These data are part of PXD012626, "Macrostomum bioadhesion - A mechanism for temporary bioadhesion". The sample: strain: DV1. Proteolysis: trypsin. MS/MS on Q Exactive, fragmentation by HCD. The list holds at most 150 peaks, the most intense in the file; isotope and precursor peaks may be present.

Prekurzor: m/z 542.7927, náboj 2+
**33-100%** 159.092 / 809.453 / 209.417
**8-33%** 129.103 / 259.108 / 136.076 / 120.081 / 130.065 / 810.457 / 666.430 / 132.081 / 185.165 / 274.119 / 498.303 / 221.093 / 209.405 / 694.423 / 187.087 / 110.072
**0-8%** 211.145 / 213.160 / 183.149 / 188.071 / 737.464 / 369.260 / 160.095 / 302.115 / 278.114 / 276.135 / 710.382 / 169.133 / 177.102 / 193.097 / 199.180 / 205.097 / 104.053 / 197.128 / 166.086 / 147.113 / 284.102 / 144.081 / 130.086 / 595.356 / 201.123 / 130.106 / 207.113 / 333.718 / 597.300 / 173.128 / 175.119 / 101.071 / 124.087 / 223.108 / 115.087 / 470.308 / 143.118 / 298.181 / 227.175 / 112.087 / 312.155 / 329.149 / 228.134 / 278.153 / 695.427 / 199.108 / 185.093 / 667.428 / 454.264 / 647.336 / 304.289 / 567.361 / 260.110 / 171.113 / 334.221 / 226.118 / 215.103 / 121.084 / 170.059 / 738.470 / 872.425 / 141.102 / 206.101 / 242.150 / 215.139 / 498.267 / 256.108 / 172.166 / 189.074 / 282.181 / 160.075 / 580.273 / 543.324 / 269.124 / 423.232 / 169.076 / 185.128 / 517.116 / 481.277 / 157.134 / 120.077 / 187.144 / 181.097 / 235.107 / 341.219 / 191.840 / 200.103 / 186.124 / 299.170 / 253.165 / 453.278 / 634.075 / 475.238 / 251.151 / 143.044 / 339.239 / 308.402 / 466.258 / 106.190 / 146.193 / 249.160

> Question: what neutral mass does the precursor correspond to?
The expression (m/z − 1.00728) × 2 evaluates to 1083.571 Da.

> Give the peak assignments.
276.135: y2 +WA
872.425: y7
213.160: b2 +VL
369.260: b3 +R
498.303: b4 +E
595.356: b5 +P
298.181: b5++
694.423: b6 +V
809.453: b7 +D
498.267: b8++ +W
481.277: b4-NH3
185.165: a2
470.308: a4
567.361: a5
666.430: a6
312.155: internal PVD
112.087: imm. R-NH3
159.092: imm. W
160.095: imm. W M+1
667.428: a6 M+1
695.427: b6 M+1
810.457: b7 M+1

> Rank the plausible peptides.
  VLREPVDWA [high]